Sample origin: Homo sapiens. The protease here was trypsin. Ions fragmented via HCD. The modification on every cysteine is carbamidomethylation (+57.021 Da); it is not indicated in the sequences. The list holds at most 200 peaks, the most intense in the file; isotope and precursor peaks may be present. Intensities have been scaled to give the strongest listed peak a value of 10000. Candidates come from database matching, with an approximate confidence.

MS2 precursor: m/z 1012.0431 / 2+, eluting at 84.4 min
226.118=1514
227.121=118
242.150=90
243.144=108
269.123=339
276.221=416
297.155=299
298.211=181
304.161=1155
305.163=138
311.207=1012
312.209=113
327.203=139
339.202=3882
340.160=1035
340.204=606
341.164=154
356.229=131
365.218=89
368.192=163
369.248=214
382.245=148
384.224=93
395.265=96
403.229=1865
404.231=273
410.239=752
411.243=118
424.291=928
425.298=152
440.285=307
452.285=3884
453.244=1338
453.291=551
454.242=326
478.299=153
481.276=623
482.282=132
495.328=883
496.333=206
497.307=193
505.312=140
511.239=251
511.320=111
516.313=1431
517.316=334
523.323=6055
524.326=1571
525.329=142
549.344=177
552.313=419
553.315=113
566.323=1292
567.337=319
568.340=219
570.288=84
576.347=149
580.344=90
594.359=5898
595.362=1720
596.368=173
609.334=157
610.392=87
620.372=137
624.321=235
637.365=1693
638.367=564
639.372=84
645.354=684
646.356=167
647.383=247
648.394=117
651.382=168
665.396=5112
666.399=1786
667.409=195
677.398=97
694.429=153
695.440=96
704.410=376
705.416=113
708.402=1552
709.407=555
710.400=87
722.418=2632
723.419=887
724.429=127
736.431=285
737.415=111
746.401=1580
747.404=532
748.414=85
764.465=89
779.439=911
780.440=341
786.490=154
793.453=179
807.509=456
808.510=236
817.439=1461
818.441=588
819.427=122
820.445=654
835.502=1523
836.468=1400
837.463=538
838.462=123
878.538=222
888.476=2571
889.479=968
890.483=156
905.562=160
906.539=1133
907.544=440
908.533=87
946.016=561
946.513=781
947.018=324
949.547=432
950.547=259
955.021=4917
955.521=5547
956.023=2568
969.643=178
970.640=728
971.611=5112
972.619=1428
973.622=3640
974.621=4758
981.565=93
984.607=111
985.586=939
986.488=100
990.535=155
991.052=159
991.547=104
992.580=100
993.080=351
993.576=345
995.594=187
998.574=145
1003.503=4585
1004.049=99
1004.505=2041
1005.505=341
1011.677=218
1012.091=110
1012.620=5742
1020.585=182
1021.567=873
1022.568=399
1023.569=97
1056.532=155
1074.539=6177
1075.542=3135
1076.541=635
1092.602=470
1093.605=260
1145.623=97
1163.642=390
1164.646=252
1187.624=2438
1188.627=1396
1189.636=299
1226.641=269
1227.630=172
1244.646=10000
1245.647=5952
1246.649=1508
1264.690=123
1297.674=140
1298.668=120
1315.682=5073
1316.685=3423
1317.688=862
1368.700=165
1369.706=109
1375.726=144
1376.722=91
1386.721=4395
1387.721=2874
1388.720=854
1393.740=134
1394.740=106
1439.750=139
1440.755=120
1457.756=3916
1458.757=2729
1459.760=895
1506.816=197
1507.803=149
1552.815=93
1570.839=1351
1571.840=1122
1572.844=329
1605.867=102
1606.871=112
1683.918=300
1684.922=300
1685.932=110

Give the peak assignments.
* 1244.646 = y12+
* 1074.539 = y10+
* 523.323 = PGALLA internal
* 1245.647 = y12+ isotope
* 955.521 = y20++ isotope
* 1315.682 = y13+
* 955.021 = y20++
* 1003.503 = y9+
* 1386.721 = y14+
* 1457.756 = y15+
* 452.285 = PGALL internal
* 339.202 = PGAL internal
* 1316.685 = y13+ isotope
* 1075.542 = y10+ isotope
* 1387.721 = y14+ isotope
* 1458.757 = y15+ isotope
* 888.476 = y8+
* 956.023 = y20++ 2nd isotope
* 1187.624 = y11+
* 1004.505 = y9+ isotope
* 403.229 = y3+
* 637.365 = b7+
* 746.401 = y6+
* 524.326 = PGALLA internal isotope
* 708.402 = b8+
* 226.118 = PGA internal
* 1246.649 = y12+ 2nd isotope
* 817.439 = y7+
* 516.313 = y4+
* 836.468 = b10+
* 1188.627 = y11+ isotope
* 1570.839 = y16+
* 453.244 = b5+
* 566.323 = b6+
* 304.161 = y2+
* 1571.840 = y16+ isotope
* 340.160 = b4+
* 889.479 = y8+ isotope
* 779.439 = b9+
* 1459.760 = y15+ 2nd isotope
* 1317.688 = y13+ 2nd isotope
* 1388.720 = y14+ 2nd isotope
* 946.513 = y20-NH3++
* 645.354 = y5+
* 1076.541 = y10+ 2nd isotope
* 340.204 = PGAL internal isotope
* 818.441 = y7+ isotope
* 638.367 = b7+ isotope
* 946.016 = y20-H2O++
* 709.407 = b8+ isotope
* 453.291 = PGALL internal isotope
* 747.404 = y6+ isotope
* 949.547 = b11+
* 780.440 = b9+ isotope
* 1005.505 = y9+ 2nd isotope
* 269.123 = b3+
* 517.316 = y4+ isotope
* 1572.844 = y16+ 2nd isotope
* 947.018 = y20-NH3++ isotope
* 1683.918 = y17+
* 1684.922 = y17+ isotope
* 1189.636 = y11+ 2nd isotope
* 404.231 = y3+ isotope
* 1226.641 = y12-H2O+
* 950.547 = b11+ isotope
* 369.248 = ALLA internal
* 1020.585 = b12+
* 298.211 = ALL internal
* 646.356 = y5+ isotope
* 1368.700 = y14-H2O+
* 890.483 = y8+ 2nd isotope
* 1056.532 = y10-H2O+
* 341.164 = b4+ isotope
* 525.329 = PGALLA internal 2nd isotope
* 1297.674 = y13-H2O+
* 1439.750 = y15-H2O+
* 327.203 = LAAA internal
* 305.163 = y2+ isotope
* 1440.755 = y15-H2O+ isotope
* 1298.668 = y13-H2O+ isotope
* 227.121 = PGA internal isotope
* 1685.932 = y17+ 2nd isotope
* 1369.706 = y14-H2O+ isotope
* 992.580 = a12+
* 1552.815 = y16-H2O+
* 242.150 = GAL internal
* 748.414 = y6+ 2nd isotope
* 639.372 = b7+ 2nd isotope

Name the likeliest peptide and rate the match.
[Carbamyl]-APGALLAAAGLADAATEIVER
Confidence: 99%
Alternatives: none in contention

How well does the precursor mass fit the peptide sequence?
m/z (calc) = 1012.0446; error = -1.4 ppm.

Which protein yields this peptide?
Vacuolar protein sorting-associated protein 51 homolog (VPS51, Q9UID3), residues 381 to 401.

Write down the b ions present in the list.
b3, b4, b5, b6, b7, b8, b9, b10, b11 and b12.